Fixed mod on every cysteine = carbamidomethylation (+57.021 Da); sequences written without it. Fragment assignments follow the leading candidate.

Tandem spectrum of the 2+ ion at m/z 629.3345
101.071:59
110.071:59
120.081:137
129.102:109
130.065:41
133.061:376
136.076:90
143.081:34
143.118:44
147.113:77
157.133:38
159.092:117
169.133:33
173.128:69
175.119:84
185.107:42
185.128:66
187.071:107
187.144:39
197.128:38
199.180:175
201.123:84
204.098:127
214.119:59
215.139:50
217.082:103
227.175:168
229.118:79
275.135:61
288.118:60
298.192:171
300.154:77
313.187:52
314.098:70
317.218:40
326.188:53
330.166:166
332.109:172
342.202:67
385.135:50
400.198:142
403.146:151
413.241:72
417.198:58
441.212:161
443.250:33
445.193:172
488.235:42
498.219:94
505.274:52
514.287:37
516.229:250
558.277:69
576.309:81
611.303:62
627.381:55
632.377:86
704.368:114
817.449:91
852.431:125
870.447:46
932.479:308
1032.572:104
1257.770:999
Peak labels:
101.071: immonium Q
159.092: immonium W
175.119: y1
298.192: a2
326.188: b2
441.212: b3
505.274: y5
576.309: y6
704.368: y7
817.449: y8
932.479: y9
Candidate peptides:
1) [Delta:H(2)C(2)]-LWDLQAGTTAR: good
Modified residues: an acetaldehyde adduct on the N-terminus
Theoretical neutral mass: 1256.6513 Da
Backbone bonds with an ion: 6 of 10
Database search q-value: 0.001
Observed mass: 1256.654 Da

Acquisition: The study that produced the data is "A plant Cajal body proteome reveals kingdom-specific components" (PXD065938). Derived from Nicotiana benthamiana. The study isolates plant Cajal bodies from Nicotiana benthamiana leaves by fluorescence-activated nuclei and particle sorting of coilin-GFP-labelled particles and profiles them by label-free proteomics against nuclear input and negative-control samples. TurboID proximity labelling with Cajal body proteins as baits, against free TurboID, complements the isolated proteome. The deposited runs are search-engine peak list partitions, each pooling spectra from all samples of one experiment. Conditions of this sample: material: leaf nuclear fractions and isolated Cajal bodies; extract: fluorescence-activated sorted nuclei and particles, crosslink reversed; method: label-free, Orbitrap Exploris 480, top20 HCD; pooled peak list. For digestion, trypsin was used. Multiply charged fragments may be listed at their singly charged m/z, since the data were charge-deconvoluted.